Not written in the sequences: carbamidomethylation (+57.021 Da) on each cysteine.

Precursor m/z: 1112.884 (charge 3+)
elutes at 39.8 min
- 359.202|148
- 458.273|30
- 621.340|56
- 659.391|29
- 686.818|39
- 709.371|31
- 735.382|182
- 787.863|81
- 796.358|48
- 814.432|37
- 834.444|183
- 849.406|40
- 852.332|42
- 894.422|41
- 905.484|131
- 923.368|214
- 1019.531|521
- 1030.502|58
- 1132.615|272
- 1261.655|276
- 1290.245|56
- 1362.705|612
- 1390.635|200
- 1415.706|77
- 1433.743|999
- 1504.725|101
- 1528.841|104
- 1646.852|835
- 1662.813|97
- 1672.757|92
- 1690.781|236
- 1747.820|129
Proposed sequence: SAEYM(+15.99)TH(+15.99)APLGSLNSVGGVATEINAVNYVSPR (0.65)
Precursor neutral mass: 3335.630 Da
Assignments:
- y3, 359.202
- y4, 458.273
- y5, 621.340
- y6, 735.382
- y7, 834.444
- y8, 905.484
- y9, 1019.531
- y10, 1132.615
- y11, 1261.655
- y12, 1362.705
- y13, 1433.743
- y16, 1646.852
- b8, 923.368
- b13, 1390.635
- b15++, 796.358
- b16, 1690.781
- b17, 1747.820
- b13-H2O++, 686.818
- b16-H2O, 1672.757

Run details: The sample under study is from Arabidopsis thaliana. Recorded for this sample: strain: Col-0; time: 2.5 weeks growth; medium: soil, 16 hour photoperiod. Proteolysis: trypsin. For these measurements the instrument was Q Exactive.